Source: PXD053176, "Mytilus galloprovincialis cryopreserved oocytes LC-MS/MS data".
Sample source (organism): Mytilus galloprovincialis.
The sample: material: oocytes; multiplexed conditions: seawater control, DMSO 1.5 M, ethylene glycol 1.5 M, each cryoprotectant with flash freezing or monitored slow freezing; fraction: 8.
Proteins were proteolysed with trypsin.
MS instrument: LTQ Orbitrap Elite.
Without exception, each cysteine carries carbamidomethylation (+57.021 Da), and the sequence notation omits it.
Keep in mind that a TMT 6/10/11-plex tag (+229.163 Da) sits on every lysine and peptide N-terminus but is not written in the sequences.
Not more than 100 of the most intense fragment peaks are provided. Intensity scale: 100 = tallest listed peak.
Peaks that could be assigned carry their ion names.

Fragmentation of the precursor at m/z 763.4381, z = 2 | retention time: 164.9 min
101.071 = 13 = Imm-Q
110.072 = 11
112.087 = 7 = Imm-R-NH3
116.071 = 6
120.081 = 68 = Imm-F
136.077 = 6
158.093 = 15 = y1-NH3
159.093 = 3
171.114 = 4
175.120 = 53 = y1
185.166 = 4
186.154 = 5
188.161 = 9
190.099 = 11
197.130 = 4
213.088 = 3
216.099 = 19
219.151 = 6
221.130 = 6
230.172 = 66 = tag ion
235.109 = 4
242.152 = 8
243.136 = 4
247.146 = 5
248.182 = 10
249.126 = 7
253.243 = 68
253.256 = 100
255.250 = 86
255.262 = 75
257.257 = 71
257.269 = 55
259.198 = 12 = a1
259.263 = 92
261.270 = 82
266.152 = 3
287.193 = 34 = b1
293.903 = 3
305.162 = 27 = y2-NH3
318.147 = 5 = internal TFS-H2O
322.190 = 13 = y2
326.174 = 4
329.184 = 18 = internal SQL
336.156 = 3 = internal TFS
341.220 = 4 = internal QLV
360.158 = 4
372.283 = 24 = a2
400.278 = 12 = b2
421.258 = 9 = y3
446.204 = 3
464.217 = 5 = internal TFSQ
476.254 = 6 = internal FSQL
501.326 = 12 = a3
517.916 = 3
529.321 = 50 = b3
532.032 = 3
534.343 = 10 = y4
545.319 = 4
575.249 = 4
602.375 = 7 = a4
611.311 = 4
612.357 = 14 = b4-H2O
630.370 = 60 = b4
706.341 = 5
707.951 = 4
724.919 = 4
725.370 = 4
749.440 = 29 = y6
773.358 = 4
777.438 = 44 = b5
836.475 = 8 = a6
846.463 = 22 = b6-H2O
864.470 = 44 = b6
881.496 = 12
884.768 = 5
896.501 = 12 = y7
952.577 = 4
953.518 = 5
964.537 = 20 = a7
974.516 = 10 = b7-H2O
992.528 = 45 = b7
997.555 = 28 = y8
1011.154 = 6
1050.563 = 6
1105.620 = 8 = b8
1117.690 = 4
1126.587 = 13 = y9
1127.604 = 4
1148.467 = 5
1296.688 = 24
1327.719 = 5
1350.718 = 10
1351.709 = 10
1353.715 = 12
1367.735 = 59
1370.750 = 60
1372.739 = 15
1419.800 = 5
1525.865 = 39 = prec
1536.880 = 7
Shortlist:
1. GLETFSQLVFR (99%)
Formula: C68[13C]4H113N16[15N]O19
Theoretical neutral mass: 1524.8503 Da
Explained intensity: 44%
Cleavages seen: 10 of 10
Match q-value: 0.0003
Measured neutral mass: 1524.862 Da